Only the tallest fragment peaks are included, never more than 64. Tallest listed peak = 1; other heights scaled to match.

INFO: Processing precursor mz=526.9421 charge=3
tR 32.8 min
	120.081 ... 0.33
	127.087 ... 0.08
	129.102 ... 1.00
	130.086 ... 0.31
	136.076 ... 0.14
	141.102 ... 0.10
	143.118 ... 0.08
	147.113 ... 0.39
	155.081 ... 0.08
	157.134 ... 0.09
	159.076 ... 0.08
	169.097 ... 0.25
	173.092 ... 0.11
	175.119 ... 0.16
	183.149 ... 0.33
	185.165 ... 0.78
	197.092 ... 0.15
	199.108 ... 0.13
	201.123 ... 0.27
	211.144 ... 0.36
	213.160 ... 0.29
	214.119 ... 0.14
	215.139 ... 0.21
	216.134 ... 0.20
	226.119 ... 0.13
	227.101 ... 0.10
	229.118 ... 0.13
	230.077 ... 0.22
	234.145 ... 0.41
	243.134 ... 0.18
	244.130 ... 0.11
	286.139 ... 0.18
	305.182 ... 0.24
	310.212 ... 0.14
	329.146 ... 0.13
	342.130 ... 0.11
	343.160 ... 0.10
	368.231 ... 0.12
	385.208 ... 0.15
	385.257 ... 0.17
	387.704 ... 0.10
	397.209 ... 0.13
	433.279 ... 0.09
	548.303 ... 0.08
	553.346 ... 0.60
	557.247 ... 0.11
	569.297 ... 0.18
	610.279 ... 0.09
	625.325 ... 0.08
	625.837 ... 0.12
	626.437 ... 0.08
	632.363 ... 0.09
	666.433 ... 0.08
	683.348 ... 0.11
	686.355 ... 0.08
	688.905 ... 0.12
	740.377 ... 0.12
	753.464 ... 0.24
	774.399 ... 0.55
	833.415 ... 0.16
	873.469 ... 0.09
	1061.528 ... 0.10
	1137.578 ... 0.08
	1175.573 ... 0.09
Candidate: VNDIFERVATEASK (prob. 99%)
Calculated mass: 1577.8049 Da
Mass error: -0.3 ppm
Cleavages seen: 7 of 13
Residues the ladder does not order: F5-E11
What each peak is:
120.08,immonium F
129.10,y1-H2O
130.09,y1-NH3
147.11,y1
197.09,b2-NH3
214.12,b2
216.13,y2-H2O
234.15,y2
305.18,y3
329.15,b3
343.16,int. NDI
569.30,y10 2+
625.84,y11 2+
683.35,y12 2+
740.38,y13 2+
1137.58,y10

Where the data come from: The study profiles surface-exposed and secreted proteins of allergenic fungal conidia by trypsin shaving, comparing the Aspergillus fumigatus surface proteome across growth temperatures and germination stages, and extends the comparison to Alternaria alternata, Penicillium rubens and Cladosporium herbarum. Recorded for this sample: organism: Alternaria alternata; material: resting conidia. Digestion enzyme: trypsin. The instrument used was Q Exactive.